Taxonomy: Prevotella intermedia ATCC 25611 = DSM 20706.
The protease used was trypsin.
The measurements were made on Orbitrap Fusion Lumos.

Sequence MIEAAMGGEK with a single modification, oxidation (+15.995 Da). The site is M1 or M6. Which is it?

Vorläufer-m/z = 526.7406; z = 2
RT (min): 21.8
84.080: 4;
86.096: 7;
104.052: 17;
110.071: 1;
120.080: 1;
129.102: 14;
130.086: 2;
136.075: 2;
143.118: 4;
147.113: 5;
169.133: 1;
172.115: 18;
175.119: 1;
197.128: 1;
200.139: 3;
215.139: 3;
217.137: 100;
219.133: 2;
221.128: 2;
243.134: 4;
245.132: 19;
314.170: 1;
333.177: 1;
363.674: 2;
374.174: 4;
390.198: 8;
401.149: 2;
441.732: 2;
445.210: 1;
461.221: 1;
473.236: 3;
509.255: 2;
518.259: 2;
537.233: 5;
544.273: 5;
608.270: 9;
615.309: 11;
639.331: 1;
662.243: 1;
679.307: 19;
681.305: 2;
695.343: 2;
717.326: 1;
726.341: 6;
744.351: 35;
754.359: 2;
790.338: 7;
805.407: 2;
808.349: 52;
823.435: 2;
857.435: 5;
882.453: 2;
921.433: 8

The evidence from b2 at 245.132, y7 at 679.307 and y8 at 808.349 fits M6 and not M1. The modified residue is M6: MIEAAM(ox)GGEK.

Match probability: 0.99
Labelled peaks: 84.080 is Imm-K-NH3, 86.096 is Imm-L/I, 104.052 is Imm-M, 129.102 is y1-H2O, 130.086 is y1-NH3, 147.113 is y1, 215.139 is internal IE-CO, 217.137 is a2, 243.134 is internal IE, 245.132 is b2, 314.170 is internal IEA, 333.177 is y3, 374.174 is b3, 390.198 is y4, 445.210 is b4, 461.221 is y9++, 473.236 is y5-CH4SO, 537.233 is y5, 544.273 is y6-CH4SO, 608.270 is y6, 615.309 is y7-CH4SO, 679.307 is y7, 744.351 is y8-CH4SO, 790.338 is y8-H2O, 808.349 is y8, 857.435 is y9-CH4SO, 921.433 is y9